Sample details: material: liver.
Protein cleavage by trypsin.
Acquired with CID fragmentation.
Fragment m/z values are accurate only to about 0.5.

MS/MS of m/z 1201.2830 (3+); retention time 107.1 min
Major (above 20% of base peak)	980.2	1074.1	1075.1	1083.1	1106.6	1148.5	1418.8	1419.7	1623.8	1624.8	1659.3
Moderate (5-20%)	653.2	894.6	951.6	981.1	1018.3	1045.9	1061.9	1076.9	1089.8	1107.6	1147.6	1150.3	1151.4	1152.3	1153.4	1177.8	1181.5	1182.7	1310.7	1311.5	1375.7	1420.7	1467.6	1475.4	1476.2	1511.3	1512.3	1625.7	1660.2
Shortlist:
- (+57.02)-VEAPQALSENVLFGMGNPLLDISAVVDKDFLDK, probability 30%
- VE(+57.02)APQALSENVLFGMGNPLLDISAVVDKDFLDK, probability 5%
Observed mass: 3600.827 Da
Fragment assignments for the leading candidate: [(894.6, "y16(2+)"), (951.6, "y17(2+)"), (980.2, "y18(2+)"), (1045.9, "y19(2+)"), (1074.1, "y20(2+)"), (1147.6, "y21(2+)"), (1310.7, "y24(2+)"), (1375.7, "y25(2+)"), (1418.8, "y26(2+)"), (1475.4, "y27(2+)"), (1623.8, "y30(2+)"), (1659.3, "y31(2+)"), (1106.6, "y31(3+)"), (653.2, "b6"), (1419.7, "b27(2+)"), (1177.8, "b11-18")]